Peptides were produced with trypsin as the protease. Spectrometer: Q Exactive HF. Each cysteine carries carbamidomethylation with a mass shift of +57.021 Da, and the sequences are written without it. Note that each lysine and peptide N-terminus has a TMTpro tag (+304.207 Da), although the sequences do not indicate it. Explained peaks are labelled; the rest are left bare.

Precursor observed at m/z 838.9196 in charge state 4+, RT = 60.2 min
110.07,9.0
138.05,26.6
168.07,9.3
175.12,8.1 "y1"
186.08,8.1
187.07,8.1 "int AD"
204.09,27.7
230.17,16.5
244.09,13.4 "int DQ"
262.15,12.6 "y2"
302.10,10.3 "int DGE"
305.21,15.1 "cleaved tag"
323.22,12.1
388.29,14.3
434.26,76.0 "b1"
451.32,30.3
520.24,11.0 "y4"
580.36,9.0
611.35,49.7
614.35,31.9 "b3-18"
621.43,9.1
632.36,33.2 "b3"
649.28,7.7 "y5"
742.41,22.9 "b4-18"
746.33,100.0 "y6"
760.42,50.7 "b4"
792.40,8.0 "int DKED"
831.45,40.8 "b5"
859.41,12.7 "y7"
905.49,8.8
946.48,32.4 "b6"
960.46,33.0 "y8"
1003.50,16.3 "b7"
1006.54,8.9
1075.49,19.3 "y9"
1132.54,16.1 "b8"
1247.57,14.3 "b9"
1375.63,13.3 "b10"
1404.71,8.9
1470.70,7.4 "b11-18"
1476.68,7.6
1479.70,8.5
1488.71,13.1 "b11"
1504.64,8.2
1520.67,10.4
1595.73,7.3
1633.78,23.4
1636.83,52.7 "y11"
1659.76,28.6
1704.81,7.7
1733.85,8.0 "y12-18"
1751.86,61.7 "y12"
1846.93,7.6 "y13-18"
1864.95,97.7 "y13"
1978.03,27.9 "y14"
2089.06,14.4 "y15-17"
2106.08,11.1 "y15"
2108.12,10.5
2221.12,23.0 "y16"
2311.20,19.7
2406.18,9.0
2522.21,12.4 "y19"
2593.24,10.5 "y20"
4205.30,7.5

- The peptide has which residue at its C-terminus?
  R, that is, arginine.

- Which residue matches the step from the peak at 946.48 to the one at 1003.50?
  It works out to 57.02, which fits glycine (G) (residue mass 57.02).

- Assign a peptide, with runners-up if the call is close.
  #1 EPTQADGEDQILDKEDTLPEEESR	near certain

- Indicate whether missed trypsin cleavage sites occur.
  1 missed: after K14.

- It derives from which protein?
  Erythrocyte membrane protein band 4.1-like 2 (Epb41l2, A0A0G2K162), residues 101 to 124.